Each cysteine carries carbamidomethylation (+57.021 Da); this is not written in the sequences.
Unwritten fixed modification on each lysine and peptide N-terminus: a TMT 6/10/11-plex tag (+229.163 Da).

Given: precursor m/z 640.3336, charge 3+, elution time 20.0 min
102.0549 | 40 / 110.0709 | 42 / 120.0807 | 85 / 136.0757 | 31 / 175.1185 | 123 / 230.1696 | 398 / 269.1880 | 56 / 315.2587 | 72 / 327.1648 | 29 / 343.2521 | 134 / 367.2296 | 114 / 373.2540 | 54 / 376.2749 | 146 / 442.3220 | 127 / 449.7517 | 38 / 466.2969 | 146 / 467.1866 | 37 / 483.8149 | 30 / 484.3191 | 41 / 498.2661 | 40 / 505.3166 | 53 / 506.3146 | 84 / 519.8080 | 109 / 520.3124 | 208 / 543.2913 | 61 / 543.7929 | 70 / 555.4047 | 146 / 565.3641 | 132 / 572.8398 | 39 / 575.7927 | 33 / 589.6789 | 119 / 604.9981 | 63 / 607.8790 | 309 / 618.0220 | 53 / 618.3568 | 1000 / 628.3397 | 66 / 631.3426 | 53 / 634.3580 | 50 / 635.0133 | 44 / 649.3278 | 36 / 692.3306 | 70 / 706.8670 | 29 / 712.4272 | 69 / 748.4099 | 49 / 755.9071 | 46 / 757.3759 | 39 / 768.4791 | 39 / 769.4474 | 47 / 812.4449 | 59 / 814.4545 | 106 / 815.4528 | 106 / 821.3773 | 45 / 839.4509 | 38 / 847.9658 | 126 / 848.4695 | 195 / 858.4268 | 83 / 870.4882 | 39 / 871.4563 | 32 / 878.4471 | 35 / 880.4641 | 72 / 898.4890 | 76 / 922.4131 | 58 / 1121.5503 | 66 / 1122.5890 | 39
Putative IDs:
1. HVVFGEVTEGM[Oxidation]DVVR - very high, 99%
PTMs: oxidation on M11; Explained intensity: 28%; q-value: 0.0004; From protein: Peptidyl-prolyl cis-trans isomerase E (PPIE, A0A8V0Z3A2); Residues the ladder does not order: G10-D12
Interpreted peaks: 175.1185 y1, 373.2540 y3, 692.3306 y6, 821.3773 y7, 922.4131 y8, 367.2296 b1, 466.2969 b2, 565.3641 b3, 712.4272 b4, 769.4474 b5, 898.4890 b6, 449.7517 b6²⁺, 628.3397 y6-CH4SO, 757.3759 y7-CH4SO, 858.4268 y8-CH4SO, 102.0549 imm(E), 110.0709 imm(H), 120.0807 imm(F), 230.1696 tag ion

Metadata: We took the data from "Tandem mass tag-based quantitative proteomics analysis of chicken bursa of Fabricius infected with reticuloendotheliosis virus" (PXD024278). The sample analysed here came from Gallus gallus. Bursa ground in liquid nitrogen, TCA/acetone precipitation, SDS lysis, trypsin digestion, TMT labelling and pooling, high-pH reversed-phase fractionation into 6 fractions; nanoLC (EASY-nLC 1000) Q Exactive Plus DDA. Protease: trypsin. MS2 spectra: HCD, acquired on Q Exactive Plus.